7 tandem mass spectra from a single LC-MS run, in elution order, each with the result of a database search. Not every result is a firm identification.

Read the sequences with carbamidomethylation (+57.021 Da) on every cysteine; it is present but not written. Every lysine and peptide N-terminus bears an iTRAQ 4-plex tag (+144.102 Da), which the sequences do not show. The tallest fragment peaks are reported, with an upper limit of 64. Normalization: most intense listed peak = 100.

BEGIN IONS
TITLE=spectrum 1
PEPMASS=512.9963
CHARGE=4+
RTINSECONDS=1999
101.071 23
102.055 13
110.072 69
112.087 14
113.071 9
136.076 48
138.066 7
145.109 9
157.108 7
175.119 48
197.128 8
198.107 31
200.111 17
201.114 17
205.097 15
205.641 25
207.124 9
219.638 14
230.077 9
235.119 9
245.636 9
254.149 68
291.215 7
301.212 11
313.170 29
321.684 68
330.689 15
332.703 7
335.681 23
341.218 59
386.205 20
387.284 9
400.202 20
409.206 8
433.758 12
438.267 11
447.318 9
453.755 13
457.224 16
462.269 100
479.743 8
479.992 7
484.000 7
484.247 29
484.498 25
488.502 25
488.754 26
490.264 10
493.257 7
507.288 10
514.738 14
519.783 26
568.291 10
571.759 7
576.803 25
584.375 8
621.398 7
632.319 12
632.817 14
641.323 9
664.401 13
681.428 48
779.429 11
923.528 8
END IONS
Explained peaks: 175.119: y1, 447.318: y2, 584.375: y3, 681.428: y4, 341.218: y4^2, 433.758: y6^2, 923.528: y7, 462.269: y7^2, 519.783: y8^2, 576.803: y9^2, 641.323: y10^2, 301.212: b1, 438.267: b2, 219.638: b2^2, 157.108: y1-18, 664.401: y4-17, 332.703: y4-17^2, 453.755: y7-17^2, 568.291: y9-17^2, 632.319: y10-18^2, 632.817: y10-17^2, 507.288: b3-98, 254.149: b3-98^2, 335.681: b4-98^2, 400.202: b5-98^2, 457.224: b6-98^2, 514.738: b7-98^2, 571.759: b9-98^2, 488.502: precursor-98^4, 207.124: int(PH-28), 230.077: int(ND), 235.119: int(PH), 101.071: Imm-Q, 102.055: Imm-E, 110.072: Imm-H, 112.087: Imm-R-17, 136.076: Imm-Y, 145.109: cleaved tag, 488.754: precursor-98^4 M+1
Potential peptides:
1) RHS[+79.9663]YENDGGQPHKR 99%

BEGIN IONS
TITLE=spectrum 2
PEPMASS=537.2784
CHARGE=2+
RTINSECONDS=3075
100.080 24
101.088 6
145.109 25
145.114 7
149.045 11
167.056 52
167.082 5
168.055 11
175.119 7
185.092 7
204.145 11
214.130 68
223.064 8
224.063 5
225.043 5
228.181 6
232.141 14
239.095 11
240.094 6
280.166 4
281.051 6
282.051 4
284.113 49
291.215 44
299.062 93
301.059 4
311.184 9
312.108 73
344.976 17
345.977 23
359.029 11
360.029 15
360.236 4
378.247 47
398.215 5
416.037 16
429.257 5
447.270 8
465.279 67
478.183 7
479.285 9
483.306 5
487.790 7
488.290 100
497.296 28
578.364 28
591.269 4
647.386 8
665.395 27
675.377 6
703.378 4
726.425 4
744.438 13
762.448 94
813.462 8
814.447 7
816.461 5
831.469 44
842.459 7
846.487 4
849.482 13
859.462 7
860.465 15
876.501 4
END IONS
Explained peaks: 291.215: y1, 378.247: y2, 465.279: y3, 578.364: y4, 665.395: y5, 762.448: y6, 312.108: b1, 360.236: y2-18, 447.270: y3-18, 647.386: y5-18, 744.438: y6-18, 311.184: b2-98, 398.215: b3-98, 478.183: b3-18, 591.269: b4-18, 284.113: a1, 488.290: precursor-98^2, 167.082: int(PS-18), 185.092: int(PS), 145.109: cleaved tag
Potential peptides:
1) S[+79.9663]PSLSSK 99%

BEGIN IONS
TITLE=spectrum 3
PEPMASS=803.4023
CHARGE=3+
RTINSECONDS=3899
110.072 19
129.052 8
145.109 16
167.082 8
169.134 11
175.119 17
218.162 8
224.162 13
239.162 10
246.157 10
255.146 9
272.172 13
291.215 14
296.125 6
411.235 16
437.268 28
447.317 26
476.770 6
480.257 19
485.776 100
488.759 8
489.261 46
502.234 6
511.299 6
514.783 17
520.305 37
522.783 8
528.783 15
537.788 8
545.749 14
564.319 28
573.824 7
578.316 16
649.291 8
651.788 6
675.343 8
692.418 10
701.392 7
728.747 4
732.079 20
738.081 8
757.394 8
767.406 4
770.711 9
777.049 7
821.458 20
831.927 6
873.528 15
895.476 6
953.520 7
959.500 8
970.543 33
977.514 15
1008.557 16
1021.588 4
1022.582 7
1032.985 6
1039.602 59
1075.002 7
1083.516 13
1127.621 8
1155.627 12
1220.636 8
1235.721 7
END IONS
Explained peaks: 291.215: y1, 447.317: y2, 224.162: y2^2, 873.528: y6, 437.268: y6^2, 246.157: b1, 692.418: b4, 821.458: b5, 411.235: b5^2, 1039.602: y8-98, 520.305: y8-98^2, 1235.721: y10-98, 977.514: b7-98, 489.261: b7-98^2, 537.788: b8-98^2, 218.162: a1, 145.109: cleaved tag
Potential peptides:
1) TSSKESS[+79.9663]PVPS[+79.9663]PTLDRK 95%

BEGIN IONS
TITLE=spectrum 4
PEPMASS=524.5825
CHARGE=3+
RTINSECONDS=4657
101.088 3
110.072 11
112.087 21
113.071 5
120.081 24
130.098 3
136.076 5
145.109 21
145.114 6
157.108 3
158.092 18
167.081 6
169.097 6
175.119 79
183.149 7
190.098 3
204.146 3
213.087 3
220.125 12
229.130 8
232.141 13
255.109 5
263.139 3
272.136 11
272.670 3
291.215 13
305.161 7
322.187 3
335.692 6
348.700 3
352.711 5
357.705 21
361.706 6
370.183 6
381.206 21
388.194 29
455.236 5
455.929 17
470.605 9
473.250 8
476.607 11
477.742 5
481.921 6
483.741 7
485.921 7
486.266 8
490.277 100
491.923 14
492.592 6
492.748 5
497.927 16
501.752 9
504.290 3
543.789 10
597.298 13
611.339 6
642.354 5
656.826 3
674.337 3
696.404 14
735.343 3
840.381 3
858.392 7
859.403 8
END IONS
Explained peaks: 175.119: y1, 322.187: y2, 490.277: y4, 381.206: y6^2, 543.789: y9^2, 232.141: b1, 157.108: y1-18, 158.092: y1-17, 305.161: y2-17, 473.250: y4-17, 859.403: y7-17, 388.194: b3-98, 492.748: b8-98^2, 204.146: a1, 491.923: precursor-98^3, 169.097: int(PA), 213.087: int(DP), 272.136: int(DR), 597.298: int(PLDRD), 112.087: Imm-R-17, 120.081: Imm-F, 145.109: cleaved tag
Potential peptides:
1) SSS[+79.9663]PLDRDPAFR 80%
2) SS[+79.9663]SPLDRDPAFR 15%

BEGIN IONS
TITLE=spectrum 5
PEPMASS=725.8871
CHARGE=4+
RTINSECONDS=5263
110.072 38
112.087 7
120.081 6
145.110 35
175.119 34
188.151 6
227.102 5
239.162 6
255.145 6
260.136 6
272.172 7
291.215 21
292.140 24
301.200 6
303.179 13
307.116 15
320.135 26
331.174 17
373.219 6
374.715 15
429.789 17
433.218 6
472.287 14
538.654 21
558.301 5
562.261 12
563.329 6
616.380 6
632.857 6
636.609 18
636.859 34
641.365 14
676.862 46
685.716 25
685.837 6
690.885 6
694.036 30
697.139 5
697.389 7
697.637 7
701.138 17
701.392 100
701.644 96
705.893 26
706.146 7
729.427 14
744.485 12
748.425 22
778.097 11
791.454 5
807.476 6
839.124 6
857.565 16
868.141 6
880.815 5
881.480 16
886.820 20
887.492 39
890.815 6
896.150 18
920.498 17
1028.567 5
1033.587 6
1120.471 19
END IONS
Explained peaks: 175.119: y1, 272.172: y2, 373.219: y3, 472.287: y4, 744.485: y5, 857.565: y6, 616.380: y10^2, 729.427: y12^2, 807.476: y13^2, 538.654: y13^3, 685.716: y17^3, 260.136: b1, 255.145: y2-17, 920.498: y15-17^2, 748.425: b4-98, 374.715: b4-98^2, 701.392: precursor-98^4, 112.087: Imm-R-17, 120.081: Imm-F, 145.110: cleaved tag, 701.644: precursor-98^4 M+1
Potential peptides:
1) DKFS[+79.9663]PTQDRPESSTVLKVTPR 98%

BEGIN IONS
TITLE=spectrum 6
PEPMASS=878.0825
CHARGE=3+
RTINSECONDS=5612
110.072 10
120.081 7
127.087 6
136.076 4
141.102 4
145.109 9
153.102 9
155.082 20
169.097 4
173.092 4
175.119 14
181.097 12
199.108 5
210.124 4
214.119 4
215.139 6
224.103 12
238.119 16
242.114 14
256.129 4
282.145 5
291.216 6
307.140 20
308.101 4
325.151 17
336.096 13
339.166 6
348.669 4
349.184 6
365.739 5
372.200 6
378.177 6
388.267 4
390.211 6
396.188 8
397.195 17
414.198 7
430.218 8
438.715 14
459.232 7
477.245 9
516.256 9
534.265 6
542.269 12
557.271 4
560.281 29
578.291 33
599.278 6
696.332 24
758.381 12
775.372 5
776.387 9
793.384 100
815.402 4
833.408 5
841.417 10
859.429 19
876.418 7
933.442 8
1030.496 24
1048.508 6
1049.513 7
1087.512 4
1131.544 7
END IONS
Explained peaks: 175.119: y1, 349.184: y3, 599.278: y5, 696.332: y6, 348.669: y6^2, 793.384: y7, 397.195: y7^2, 390.211: b3, 477.245: b4, 578.291: b5, 776.387: b7, 775.372: y7-18, 876.418: y8-98, 438.715: y8-98^2, 933.442: y9-98, 1030.496: y10-98, 1131.544: y11-98, 372.200: b3-18, 459.232: b4-18, 560.281: b5-18, 758.381: b7-18, 859.429: b8-18, 127.087: int(PG-28), 155.082: int(PG), 173.092: int(TA), 181.097: int(TP-18), 199.108: int(TP), 215.139: int(IT), 224.103: int(PGS-18), 238.119: int(TPG-18), 242.114: int(PGS), 256.129: int(TPG), 282.145: int(PPS), 336.096: int(PGT[+79.9663]), 414.198: int(PGSTA), 136.076: Imm-Y, 145.109: cleaved tag
Potential peptides:
1) SGTSTPTTPGSTAITPGT[+79.9663]PPSYSSR 90%

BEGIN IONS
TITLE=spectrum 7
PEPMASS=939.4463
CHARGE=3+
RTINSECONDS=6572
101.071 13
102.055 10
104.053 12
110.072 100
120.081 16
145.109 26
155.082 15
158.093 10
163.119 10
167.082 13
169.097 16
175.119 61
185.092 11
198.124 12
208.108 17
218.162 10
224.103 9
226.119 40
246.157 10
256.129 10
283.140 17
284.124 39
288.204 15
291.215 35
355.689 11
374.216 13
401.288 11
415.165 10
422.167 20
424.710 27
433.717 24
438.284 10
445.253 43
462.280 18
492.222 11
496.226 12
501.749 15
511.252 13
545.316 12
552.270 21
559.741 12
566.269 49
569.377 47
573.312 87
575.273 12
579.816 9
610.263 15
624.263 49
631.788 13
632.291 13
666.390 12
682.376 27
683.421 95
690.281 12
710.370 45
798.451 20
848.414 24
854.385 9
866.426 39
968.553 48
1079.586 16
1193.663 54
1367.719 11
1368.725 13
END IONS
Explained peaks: 175.119: y1, 288.204: y2, 401.288: y3, 569.377: y5, 683.421: y6, 798.451: y7, 968.553: y9, 1193.663: y11, 1367.719: y13, 246.157: b1, 374.216: b2, 445.253: b3, 573.312: b4, 710.370: b5, 355.689: b5^2, 559.741: b9^2, 624.263: b10^2, 158.093: y1-17, 666.390: y6-17, 1079.586: y10-17, 866.426: b7-98, 433.717: b7-98^2, 575.273: b10-98^2, 218.162: a1, 545.316: a4, 682.376: a5, 155.082: int(PG), 167.082: int(SP-18), 169.097: int(PA), 185.092: int(SP), 198.124: int(PQ-28), 226.119: int(PQ), 283.140: int(PQG), 284.124: int(PGE), 415.165: int(PGEM), 511.252: int(PQGLD), 101.071: Imm-Q, 102.055: Imm-E, 104.053: Imm-M, 110.072: Imm-H, 145.109: cleaved tag, 1368.725: y13 M+1
Potential peptides:
1) TQAQHSS[+79.9663]PGEMASSPQGLDNPALLR 60%
2) TQAQHS[+79.9663]SPGEMASSPQGLDNPALLR 35%

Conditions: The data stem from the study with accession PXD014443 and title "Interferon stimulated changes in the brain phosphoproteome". Species sampled: Mus musculus. Experimental condition: material: primary astrocytes; extract: singly phosphorylated peptides; fraction: 2. Cleaved with trypsin. The instrument in this experiment was Q Exactive.